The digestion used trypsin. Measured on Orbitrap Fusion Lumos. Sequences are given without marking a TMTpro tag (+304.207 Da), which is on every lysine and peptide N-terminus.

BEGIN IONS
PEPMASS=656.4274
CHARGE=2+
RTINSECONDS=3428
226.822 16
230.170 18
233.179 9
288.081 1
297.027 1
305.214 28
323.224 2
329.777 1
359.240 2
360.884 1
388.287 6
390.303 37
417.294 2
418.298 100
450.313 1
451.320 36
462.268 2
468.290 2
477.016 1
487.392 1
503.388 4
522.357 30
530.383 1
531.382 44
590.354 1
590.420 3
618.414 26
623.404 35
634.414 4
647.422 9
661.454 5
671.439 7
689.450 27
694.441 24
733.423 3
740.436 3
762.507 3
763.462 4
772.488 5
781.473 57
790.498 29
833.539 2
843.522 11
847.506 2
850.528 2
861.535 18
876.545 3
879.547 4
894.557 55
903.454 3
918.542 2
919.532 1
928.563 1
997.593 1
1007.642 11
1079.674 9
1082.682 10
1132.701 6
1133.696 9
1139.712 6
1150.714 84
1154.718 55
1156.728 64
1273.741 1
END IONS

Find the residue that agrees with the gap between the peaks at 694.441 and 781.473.
gap=87.032; residue=serine (S); residue mass=87.032

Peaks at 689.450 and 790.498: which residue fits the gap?
The spacing comes out at 101.048. That corresponds to threonine (T), residue mass 101.048.

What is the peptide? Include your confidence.
IISATAK - very strong, 99%

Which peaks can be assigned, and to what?
tag ion (305.21), a1 (390.30), b1 (418.30), y1 (451.32), a2 (503.39), y2 (522.36), b2 (531.38), a3 (590.42), b3 (618.41), y3 (623.40), precursor-H2O^2 (647.42), a4 (661.45), b4-H2O (671.44), b4 (689.45), y4 (694.44), a5 (762.51), y5-H2O (763.46), b5-H2O (772.49), y5 (781.47), b5 (790.50), a6 (833.54), b6-H2O (843.52), b6 (861.54), y6-H2O (876.55), y6 (894.56)